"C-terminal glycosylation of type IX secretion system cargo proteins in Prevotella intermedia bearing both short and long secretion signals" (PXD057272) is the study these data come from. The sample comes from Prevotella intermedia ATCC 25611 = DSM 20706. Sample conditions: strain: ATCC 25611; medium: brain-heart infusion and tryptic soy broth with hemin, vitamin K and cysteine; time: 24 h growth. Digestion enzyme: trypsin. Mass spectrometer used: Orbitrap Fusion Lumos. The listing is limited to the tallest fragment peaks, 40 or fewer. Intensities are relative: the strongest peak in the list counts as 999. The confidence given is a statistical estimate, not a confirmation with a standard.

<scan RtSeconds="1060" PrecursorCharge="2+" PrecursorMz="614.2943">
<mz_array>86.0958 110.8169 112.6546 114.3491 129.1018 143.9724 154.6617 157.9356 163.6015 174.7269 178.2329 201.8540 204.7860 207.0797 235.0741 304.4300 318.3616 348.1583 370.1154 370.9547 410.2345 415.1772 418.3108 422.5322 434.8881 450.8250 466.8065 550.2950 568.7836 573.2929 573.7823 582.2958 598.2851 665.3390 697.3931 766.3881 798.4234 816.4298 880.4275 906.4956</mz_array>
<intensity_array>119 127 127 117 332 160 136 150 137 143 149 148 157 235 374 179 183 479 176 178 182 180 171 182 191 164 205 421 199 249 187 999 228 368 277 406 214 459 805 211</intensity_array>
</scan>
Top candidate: M[Oxidation]SINTGGM[Oxidation]TKR
Conf.: strong
Next best: nothing close
Formula: C47H86N16O18S2; Theoretical neutral mass: 1226.5747 Da; Explained intensity: 42%; Backbone bonds with an ion: 4 of 10; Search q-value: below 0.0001
Peak labels:
- 86.0958: Imm-L/I
- 207.0797: a(2)
- 235.0741: b(2)
- 348.1583: b(3)
- 582.2958: parent-CH4SO++
- 665.3390: y(6)
- 766.3881: y(7)
- 816.4298: y(8)-CH4SO
- 880.4275: y(8)